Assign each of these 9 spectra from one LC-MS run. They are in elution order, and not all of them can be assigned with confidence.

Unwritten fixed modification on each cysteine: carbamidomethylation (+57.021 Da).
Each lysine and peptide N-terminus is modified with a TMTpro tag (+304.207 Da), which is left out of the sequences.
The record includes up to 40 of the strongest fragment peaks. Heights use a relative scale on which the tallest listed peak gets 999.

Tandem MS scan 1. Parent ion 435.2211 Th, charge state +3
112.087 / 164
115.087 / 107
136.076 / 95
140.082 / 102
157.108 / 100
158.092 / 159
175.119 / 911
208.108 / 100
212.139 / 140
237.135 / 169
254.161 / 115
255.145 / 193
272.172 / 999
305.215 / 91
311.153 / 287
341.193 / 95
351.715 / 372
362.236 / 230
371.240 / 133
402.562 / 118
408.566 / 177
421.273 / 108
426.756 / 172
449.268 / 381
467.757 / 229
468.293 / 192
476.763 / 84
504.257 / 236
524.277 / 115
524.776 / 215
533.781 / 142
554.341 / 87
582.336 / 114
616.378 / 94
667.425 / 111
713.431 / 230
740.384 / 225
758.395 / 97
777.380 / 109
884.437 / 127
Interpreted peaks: {"imm. R-NH3": 112.087, "imm. Y": 136.076, "y1-H2O": 157.108, "y1-NH3": 158.092, "y1": 175.119, "y2-H2O": 254.161, "y2-NH3": 255.145, "y2": 272.172, "cleaved tag": 305.215, "y3-H3PO4": 341.193, "b4^2": 351.715, "b1": 362.236, "precursor-H3PO4^3": 402.562, "a2": 421.273, "b2": 449.268, "b6-H3PO4^2": 467.757, "y4-H3PO4": 504.257}
Best match: GSPRYS(+79.97)PR (prob. 0.99)

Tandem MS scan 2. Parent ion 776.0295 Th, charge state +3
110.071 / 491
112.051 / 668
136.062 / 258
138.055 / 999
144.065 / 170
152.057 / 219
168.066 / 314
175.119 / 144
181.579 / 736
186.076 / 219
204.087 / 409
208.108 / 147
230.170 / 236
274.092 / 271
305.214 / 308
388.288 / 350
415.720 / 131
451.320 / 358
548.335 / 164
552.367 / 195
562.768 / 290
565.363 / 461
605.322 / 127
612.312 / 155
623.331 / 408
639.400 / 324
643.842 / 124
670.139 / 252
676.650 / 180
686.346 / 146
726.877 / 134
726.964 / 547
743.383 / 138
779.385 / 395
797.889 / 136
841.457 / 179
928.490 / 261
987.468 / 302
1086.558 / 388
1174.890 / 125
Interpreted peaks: {"imm. H": 110.071, "cleaved tag": 305.214, "y1": 451.320, "y2": 552.367, "b4-H2O": 605.322, "y9^2": 612.312, "b4": 623.331, "y3": 639.400, "b6-H3PO4": 779.385, "y5": 841.457, "y6": 928.490, "y8": 1086.558}
Best match: GSSSSS(+79.97)PEHSASSDSTK (prob. 0.85); GSSSS(+79.97)SPEHSASSDSTK (prob. 0.10)
Positional isomers that this scan does not fully resolve.

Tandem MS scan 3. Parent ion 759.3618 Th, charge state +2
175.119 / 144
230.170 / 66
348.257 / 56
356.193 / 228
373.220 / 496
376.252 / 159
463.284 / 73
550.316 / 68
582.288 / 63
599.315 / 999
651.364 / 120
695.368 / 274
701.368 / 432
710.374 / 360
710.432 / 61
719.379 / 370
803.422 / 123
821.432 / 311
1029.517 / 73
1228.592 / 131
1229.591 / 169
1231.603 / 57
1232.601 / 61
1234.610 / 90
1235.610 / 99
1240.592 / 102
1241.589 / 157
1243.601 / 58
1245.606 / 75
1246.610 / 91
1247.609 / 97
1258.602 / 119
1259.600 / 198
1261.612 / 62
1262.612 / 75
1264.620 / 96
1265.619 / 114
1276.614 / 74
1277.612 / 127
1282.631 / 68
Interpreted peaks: {"y1": 175.119, "a1": 348.257, "y3-NH3": 356.193, "y3": 373.220, "b1": 376.252, "b2": 463.284, "b3": 550.316, "y5-NH3": 582.288, "y5": 599.315, "b4": 651.364, "precursor-H3PO4^2": 710.374, "b6-H3PO4": 821.432}
Best match: ASSTST(+79.97)PEPTR (prob. 0.70); ASSTS(+79.97)TPEPTR (prob. 0.30)
Positional isomers that this scan does not fully resolve.

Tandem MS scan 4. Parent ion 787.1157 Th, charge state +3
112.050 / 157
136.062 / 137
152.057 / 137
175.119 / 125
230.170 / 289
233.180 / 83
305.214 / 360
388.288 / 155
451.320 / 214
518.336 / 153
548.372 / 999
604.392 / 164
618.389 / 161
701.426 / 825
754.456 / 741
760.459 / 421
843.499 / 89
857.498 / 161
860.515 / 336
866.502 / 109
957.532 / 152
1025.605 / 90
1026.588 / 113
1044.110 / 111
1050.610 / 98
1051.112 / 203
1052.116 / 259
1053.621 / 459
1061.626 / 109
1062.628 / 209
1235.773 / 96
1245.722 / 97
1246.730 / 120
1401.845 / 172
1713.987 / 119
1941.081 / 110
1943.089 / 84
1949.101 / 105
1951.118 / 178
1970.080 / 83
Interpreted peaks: {"cleaved tag": 305.214, "y1": 451.320, "b2": 518.336, "y2": 548.372, "b6^2": 618.389, "b8-H3PO4^2": 701.426, "precursor-H3PO4^3": 754.456, "b11-H3PO4^2": 857.498, "y5": 860.515, "y7-H3PO4": 1026.588, "b6": 1235.773, "b8-H3PO4": 1401.845, "b11-H3PO4": 1713.987}
Best match: GRPSKTPS(+79.97)PSQPK (prob. 0.90)

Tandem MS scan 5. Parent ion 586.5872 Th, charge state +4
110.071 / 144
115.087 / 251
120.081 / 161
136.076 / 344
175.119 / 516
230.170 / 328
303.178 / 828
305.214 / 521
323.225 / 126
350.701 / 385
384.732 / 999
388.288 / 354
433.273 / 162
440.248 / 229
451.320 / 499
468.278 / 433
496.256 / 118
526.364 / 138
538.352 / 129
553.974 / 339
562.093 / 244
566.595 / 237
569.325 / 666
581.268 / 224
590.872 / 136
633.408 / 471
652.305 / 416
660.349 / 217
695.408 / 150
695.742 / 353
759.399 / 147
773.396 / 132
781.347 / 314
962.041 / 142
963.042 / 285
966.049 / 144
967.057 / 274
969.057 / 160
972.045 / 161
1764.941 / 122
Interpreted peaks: {"imm. F": 120.081, "y1": 175.119, "cleaved tag": 305.214, "precursor-H3PO4^4": 562.093, "y7^2": 590.872, "y5": 633.408}
Best match: SKGS(+79.97)DKDFVIVR (prob. 0.45); S(+79.97)KGSDKDFVIVR (prob. 0.45)
Positional isomers that this scan does not fully resolve.

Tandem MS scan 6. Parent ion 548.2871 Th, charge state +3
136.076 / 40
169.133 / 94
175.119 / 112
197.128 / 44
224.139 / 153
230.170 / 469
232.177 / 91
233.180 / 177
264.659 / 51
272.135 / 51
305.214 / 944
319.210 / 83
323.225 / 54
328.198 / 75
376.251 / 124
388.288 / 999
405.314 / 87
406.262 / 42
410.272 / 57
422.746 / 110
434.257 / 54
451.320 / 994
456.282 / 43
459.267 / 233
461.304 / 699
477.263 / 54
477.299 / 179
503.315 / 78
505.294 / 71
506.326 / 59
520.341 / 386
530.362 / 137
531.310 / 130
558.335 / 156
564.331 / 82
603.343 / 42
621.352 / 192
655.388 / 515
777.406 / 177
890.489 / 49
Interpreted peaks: {"y1": 175.119, "y2-NH3": 272.135, "cleaved tag": 305.214, "y6^2": 328.198, "b1": 376.251, "y4": 459.267, "b2": 477.299, "y5": 558.335, "b3": 564.331, "b4-H2O": 603.343, "b4": 621.352, "y6": 655.388, "b6-H3PO4": 777.406, "b7-H3PO4": 890.489}
Best match: ATSGSS(+79.97)LPVGINR (prob. 0.50); ATSGS(+79.97)SLPVGINR (prob. 0.50)
Positional isomers that this scan does not fully resolve.

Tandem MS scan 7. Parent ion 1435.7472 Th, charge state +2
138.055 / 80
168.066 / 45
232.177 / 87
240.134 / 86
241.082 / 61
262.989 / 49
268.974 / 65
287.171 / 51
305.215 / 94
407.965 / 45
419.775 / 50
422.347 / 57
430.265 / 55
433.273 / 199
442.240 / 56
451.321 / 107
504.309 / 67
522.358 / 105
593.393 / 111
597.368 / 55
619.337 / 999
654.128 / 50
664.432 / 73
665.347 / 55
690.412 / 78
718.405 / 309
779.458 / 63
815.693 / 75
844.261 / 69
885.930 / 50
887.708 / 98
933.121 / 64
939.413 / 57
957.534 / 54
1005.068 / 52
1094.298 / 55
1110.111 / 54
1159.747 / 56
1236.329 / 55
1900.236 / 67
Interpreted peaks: {"internal PAA": 240.134, "cleaved tag": 305.215, "b1": 433.273, "y1": 451.321, "b2": 504.309, "y2": 522.358, "y3": 593.393, "b3": 619.337, "y4": 664.432, "a4": 690.412, "b4": 718.405, "y5": 779.458, "b7": 957.534}
Best match: QADVPAAVTAAAATT(+79.97)PAAEDAAAK (prob. 0.45); QADVPAAVT(+79.97)AAAATTPAAEDAAAK (prob. 0.25); QADVPAAVTAAAAT(+79.97)TPAAEDAAAK (prob. 0.20)
Positional isomers that this scan does not fully resolve.

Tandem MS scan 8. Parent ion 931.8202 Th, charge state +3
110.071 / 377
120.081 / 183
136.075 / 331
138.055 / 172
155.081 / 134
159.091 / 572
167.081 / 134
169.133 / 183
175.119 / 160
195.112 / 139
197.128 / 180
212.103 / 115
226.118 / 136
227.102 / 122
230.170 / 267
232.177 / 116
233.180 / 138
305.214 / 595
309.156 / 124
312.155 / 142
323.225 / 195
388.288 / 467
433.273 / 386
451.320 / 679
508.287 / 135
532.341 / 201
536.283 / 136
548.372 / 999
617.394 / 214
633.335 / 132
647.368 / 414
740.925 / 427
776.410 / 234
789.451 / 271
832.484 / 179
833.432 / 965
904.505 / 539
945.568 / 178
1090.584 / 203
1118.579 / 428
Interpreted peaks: {"imm. W": 159.091, "internal PP": 195.112, "internal PN": 212.103, "cleaved tag": 305.214, "internal PPN": 309.156, "b1": 433.273, "y1": 451.320, "b2": 532.341, "internal PPNNL": 536.283, "y2": 548.372, "y3-H3PO4": 617.394, "internal PPPNNL": 633.335, "b3": 647.368, "y11-H3PO4^2": 740.925, "b4": 776.410, "y12-H3PO4^2": 789.451, "y5-H3PO4": 832.484, "b5": 833.432, "y6-H3PO4": 945.568, "a7": 1090.584, "b7": 1118.579}
Best match: QVDEGVWPPPNNLLSQS(+79.97)PK (prob. 0.95)

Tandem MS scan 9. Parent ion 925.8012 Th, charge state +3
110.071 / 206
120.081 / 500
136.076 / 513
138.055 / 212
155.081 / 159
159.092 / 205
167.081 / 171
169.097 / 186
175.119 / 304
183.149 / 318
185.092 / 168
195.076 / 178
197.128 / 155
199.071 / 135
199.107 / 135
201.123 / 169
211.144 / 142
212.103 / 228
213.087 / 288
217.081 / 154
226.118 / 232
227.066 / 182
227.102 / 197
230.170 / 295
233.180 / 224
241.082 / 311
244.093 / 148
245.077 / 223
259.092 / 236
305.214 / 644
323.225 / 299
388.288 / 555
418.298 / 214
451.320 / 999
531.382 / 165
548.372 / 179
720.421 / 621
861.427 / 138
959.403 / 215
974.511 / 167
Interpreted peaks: {"cleaved tag": 305.214, "y1": 451.320, "y4": 720.421, "b6-H3PO4": 861.427, "b6": 959.403, "b7-H3PO4": 974.511}
Best match: SSSS(+79.97)PELQTLQDILGDPGDK (prob. 0.45); SSS(+79.97)SPELQTLQDILGDPGDK (prob. 0.10)
Positional isomers that this scan does not fully resolve.

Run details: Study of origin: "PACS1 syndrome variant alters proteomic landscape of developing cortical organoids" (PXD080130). Species of origin: Homo sapiens. The sample: material: cortical organoids. Digested with trypsin. Tandem mass spectra were obtained on Orbitrap Fusion Lumos by means of HCD fragmentation.